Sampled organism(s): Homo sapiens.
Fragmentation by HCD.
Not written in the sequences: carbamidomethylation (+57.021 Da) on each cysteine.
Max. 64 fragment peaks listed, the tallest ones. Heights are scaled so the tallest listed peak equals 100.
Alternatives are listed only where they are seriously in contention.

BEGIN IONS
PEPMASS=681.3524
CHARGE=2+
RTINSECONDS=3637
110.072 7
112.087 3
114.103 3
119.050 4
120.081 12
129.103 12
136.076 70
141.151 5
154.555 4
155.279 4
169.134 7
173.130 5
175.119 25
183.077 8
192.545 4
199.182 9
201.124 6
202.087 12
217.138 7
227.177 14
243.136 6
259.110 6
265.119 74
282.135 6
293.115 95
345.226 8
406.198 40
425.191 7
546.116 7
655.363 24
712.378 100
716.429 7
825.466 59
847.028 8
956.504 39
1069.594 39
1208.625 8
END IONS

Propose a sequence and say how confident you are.
YELMLGFYGIR - very strong

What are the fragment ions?
y6+ = 712.378, b2+ = 293.115, a2+ = 265.119, imm(Y) = 136.076, y7+ = 825.466, b3+ = 406.198, y9+ = 1069.594, y8+ = 956.504, y1+ = 175.119, y5+ = 655.363, imm(F) = 120.081, y3+ = 345.226, int. EL = 243.136, imm(R-NH3) = 112.087